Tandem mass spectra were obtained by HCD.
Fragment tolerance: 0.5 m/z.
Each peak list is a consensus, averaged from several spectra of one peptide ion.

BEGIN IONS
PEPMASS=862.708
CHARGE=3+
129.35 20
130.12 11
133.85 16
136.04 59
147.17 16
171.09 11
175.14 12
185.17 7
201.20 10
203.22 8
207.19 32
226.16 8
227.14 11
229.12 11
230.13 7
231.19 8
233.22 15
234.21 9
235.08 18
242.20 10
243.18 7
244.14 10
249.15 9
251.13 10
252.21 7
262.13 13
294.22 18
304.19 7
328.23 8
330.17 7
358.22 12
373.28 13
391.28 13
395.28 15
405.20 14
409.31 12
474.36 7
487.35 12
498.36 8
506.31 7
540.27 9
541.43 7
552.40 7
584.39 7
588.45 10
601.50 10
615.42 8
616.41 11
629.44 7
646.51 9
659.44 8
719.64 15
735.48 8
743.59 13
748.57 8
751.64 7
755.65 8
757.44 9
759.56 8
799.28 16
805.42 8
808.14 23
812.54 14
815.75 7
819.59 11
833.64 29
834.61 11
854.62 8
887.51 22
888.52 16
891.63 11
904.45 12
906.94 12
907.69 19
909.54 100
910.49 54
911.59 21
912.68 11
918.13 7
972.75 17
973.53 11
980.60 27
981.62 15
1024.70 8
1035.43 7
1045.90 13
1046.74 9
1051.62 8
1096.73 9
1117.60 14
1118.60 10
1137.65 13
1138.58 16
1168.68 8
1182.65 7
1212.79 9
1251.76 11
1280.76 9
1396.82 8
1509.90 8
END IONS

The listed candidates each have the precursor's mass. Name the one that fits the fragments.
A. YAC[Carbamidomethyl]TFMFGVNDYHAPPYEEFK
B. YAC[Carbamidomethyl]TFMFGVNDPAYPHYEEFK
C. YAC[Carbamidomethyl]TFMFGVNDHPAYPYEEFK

YAC[Carbamidomethyl]TFMFGVNDYHAPPYEEFK, candidate A. Counting the matched b and y ions gives 19 for A, 14 for B and 17 for C.

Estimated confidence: 0.99
Peak identities: 136.04 = immonium Y, 147.17 = y(1), 207.19 = a(2), 235.08 = b(2), 294.22 = y(2), 358.22 = y(5)^2+, 395.28 = b(3), 552.40 = y(4), 615.42 = a(5), 735.48 = b(12)^2+, 755.65 = y(12)^2+, 812.54 = y(6), 833.64 = y(14)^2+, 906.94 = y(15)^2+, 909.54 = y(7), 910.49 = y(7) isotope, 972.75 = y(16)^2+, 980.60 = y(8), 981.62 = y(8) isotope, 1096.73 = y(18)^2+, 1117.60 = y(9), 1118.60 = y(9) isotope, 1280.76 = y(10)